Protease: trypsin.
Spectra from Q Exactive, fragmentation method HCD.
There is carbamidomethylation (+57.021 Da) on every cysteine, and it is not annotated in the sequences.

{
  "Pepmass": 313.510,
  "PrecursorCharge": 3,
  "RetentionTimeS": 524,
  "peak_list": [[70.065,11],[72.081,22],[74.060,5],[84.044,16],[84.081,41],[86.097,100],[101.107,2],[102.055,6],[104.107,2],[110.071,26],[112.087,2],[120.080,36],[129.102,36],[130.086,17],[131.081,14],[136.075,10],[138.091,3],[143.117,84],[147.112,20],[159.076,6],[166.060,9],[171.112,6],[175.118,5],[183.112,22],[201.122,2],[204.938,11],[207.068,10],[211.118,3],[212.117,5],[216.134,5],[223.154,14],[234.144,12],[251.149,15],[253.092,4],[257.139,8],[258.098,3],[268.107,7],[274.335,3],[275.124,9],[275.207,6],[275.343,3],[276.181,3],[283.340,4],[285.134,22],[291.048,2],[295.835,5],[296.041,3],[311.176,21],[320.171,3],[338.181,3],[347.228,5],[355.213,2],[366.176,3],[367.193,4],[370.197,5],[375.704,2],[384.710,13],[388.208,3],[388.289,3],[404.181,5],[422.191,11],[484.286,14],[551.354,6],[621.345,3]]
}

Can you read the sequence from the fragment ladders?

The 3+ precursor ion, m/z 313.510, has neutral mass 937.508 Da.

y series, read from the C-terminus, beginning at water plus a proton (19.018):
y1 147.112: +128.094 = K
y2 234.144: +87.032 = S
y3 347.228: +113.084 = L/I
y4 484.286: +137.058 = H
y5 621.345: +137.059 = H
Delta (MH+ - last y): 317.17 = an unread stretch

From these steps alone: <gap 317.17>HHLSK. Read L as L or I.

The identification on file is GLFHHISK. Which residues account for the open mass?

Gap 317.17 -> GLF (317.174)
Whole peptide: calculated 937.513 Da, measured 937.508.

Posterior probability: 99%
Peak assignments: 147.112 y1, 74.060 y1 2+, 234.144 y2, 347.228 y3, 484.286 y4, 621.345 y5, 311.176 y5 2+, 384.710 y6 2+, 171.112 b2, 129.102 y1-H2O, 130.086 y1-NH3, 216.134 y2-H2O, 375.704 y6-H2O 2+, 143.117 a2, 183.112 internal IS-H2O, 201.122 internal IS, 223.154 internal HI-CO, 251.149 internal HI, 257.139 internal FH-CO, 275.124 internal HH, 285.134 internal FH, 320.171 internal HIS-H2O, 338.181 internal HIS, 388.208 internal HHI, 422.191 internal FHH, 84.081 imm K-NH3, 86.097 imm L/I, 101.107 imm K, 110.071 imm H, 120.080 imm F